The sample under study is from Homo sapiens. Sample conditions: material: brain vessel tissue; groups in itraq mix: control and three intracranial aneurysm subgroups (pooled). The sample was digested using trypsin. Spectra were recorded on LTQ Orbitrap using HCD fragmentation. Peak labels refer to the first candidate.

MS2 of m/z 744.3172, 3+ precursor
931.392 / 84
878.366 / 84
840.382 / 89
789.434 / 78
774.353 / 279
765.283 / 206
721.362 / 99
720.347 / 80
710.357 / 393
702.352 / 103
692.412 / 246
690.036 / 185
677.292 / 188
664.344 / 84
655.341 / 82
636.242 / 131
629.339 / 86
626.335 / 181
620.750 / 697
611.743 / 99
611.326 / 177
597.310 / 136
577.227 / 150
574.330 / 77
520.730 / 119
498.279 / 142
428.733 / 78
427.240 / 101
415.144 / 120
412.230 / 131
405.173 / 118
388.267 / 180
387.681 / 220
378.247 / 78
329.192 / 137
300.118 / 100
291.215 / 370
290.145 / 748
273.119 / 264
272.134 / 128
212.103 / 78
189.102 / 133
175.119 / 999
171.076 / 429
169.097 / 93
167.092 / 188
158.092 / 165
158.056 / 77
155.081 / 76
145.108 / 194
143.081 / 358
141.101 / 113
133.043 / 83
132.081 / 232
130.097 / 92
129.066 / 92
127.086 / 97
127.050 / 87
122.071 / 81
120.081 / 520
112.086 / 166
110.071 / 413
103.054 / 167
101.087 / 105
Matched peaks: y1 +R at 175.119, y2 +D at 290.145, y3 +D at 405.173, y5 +C[Carbamidomethyl]A at 636.242, y6 +E at 765.283, y7 +L at 878.366, b4 at 611.326, b6 +C[Carbamidomethyl]C[Carbamidomethyl] at 931.392, b9++ +HGD at 620.750, b10++ +L at 677.292, y1-NH3 at 158.092, y2-H2O at 272.134, y2-NH3 at 273.119, b9-H2O++ at 611.743, imm(H) at 110.071, imm(R-NH3) at 112.086, imm(C(cam)) at 133.043, whole tag at 145.108
Match: [iTRAQ4plex]-VHTEC[Carbamidomethyl]C[Carbamidomethyl]HGDLLEC[Carbamidomethyl]ADDR
How sure: 99%
Modified residues: an iTRAQ 4-plex tag on the N-terminus, carbamidomethylation on C5, carbamidomethylation on C6 and carbamidomethylation on C13
Elemental formula: C85[13C]3H139N28[15N]O33S3
Theoretical neutral mass: 2229.9323 Da
Matched intensity: 41%
Backbone bonds with an ion: 9 of 16
Taxon: Homo sapiens
Neutral mass: 2229.930 Da